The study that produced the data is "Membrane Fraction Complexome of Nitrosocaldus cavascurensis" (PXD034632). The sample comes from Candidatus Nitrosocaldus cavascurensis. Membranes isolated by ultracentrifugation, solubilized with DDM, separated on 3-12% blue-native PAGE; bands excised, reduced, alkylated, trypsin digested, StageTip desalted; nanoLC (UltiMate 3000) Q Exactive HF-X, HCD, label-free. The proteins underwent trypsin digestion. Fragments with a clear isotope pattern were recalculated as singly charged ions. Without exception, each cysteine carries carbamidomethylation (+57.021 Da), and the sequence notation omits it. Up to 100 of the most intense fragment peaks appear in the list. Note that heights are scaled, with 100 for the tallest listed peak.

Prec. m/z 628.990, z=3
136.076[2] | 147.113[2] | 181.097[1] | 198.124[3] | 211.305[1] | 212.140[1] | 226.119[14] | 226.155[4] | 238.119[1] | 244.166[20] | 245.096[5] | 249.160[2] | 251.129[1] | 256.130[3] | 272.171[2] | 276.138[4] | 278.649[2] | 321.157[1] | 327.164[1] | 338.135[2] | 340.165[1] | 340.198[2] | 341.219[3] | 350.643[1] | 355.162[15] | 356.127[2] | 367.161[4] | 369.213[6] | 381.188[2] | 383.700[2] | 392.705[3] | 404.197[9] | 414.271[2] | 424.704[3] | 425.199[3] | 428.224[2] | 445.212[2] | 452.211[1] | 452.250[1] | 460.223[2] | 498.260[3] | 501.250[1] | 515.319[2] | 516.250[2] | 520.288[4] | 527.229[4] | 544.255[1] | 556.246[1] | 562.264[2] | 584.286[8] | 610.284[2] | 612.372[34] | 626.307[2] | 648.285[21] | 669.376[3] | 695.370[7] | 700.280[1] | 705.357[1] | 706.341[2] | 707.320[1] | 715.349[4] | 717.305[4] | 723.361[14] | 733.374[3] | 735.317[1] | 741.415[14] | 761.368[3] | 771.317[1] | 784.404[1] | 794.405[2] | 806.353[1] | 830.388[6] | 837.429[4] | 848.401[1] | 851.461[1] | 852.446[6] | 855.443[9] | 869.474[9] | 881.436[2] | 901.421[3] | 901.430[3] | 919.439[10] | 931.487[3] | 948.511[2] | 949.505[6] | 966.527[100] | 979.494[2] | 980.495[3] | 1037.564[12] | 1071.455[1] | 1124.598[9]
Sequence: M[+15.9949]KQPM[+15.9949]ISAPQEPTGLPK, 99%
Mods: oxidation on M1 and oxidation on M5 | Elemental formula: C81H137N21O26S2 | Explained intensity: 76% | Bond coverage: 14 of 16 | Species: Candidatus Nitrosocaldus | Measured neutral mass: 1883.948 Da
Peak identities: 147.113 (y1) | 198.124 (internal QP-CO) | 212.140 (b2-CH4SO) | 226.119 (internal QP) | 226.155 (y2-H2O) | 238.119 (internal SAP-H2O) | 244.166 (y2) | 245.096 (internal PM[+15.9949]) | 249.160 (y5-H2O²⁺) | 251.129 (b4²⁺) | 256.130 (internal SAP) | 276.138 (b2) | 340.198 (b3-CH4SO) | 355.162 (internal PQE) | 369.213 (internal ISAP) | 381.188 (b6²⁺) | 404.197 (b3) | 414.271 (y4) | 424.704 (b7²⁺) | 445.212 (internal PM[+15.9949]IS) | 452.211 (internal PQEP) | 460.223 (b8²⁺) | 501.250 (b4) | 515.319 (y5) | 516.250 (internal PM[+15.9949]ISA) | 584.286 (b5-CH4SO) | 610.284 (internal PQEPTG) | 612.372 (y6) | 648.285 (b5) | 733.374 (a6) | 741.415 (y7) | 761.368 (b6) | 784.404 (b7-CH4SO) | 830.388 (b7-H2O) | 848.401 (b7) | 851.461 (y8-H2O) | 852.446 (y8-NH3) | 855.443 (b8-CH4SO) | 869.474 (y8) | 901.430 (b8-H2O) | 919.439 (b8) | 948.511 (y9-H2O) | 949.505 (y9-NH3) | 966.527 (y9) | 1037.564 (y10) | 1124.598 (y11)